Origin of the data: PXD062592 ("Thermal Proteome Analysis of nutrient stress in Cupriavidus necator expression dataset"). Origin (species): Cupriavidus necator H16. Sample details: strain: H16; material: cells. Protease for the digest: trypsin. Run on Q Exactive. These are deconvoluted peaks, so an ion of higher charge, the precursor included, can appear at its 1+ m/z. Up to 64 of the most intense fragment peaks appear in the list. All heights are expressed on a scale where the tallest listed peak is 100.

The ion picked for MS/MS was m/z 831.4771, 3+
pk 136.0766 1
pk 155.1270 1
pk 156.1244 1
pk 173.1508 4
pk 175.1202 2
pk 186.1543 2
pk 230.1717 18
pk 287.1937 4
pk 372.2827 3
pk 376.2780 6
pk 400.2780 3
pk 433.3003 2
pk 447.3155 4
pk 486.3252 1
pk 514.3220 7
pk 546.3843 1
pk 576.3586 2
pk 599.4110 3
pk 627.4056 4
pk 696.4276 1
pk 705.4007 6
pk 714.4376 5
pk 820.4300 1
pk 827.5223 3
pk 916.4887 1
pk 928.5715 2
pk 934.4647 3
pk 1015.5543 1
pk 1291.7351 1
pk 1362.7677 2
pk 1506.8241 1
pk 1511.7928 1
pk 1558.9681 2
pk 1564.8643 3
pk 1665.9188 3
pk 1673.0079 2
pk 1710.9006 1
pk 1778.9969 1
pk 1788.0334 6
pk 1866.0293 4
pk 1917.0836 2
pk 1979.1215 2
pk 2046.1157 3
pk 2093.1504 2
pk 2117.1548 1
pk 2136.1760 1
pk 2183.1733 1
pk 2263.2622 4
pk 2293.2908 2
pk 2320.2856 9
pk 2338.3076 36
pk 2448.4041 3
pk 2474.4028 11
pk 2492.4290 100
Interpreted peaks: 2492.43 (p) | 230.17 (intact tag) | 514.32 (b3) | 376.28 (y1) | 705.40 (y4) | 1788.03 (b13) | 714.44 (b5) | 447.32 (y2) | 1866.03 (y13) | 627.41 (b4) | 287.19 (b1) | 400.28 (b2) | 599.41 (a4) | 2046.12 (b15) | 372.28 (a2) | 934.46 (y6) | 1665.92 (y11) | 827.52 (b6) | 1564.86 (y10) | 2093.15 (y15) | 1558.97 (b11) | 928.57 (b7) | 576.36 (y3) | 1917.08 (b14) | 1362.77 (y8) | 1673.01 (b12) | 1979.12 (y14) | 1291.74 (y7) | 820.43 (y5) | 2117.15 (b16) | 696.43 (b5-H2O) | 1779.00 (y12) | 486.33 (a3)
Leading candidate: [TMT6plex]-GLNISITTTAK[TMT6plex]NDEEAK[TMT6plex]
P(correct): 0.99
Mods: a TMT 6/10/11-plex tag on the N-terminus, a TMT 6/10/11-plex tag on K11 and a TMT 6/10/11-plex tag on K17; Chemical formula: C99[13C]12H189N24[15N]3O36; Monoisotopic mass: 2491.4102 Da; Precursor mass error: -0.3 ppm; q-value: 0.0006; Protein: Large ribosomal subunit protein uL5 (rplE, Q0K631); Residues: 152-168; Protein's organism: Cupriavidus necator; Neutral mass: 2491.409 Da; Residues the ladder does not order: none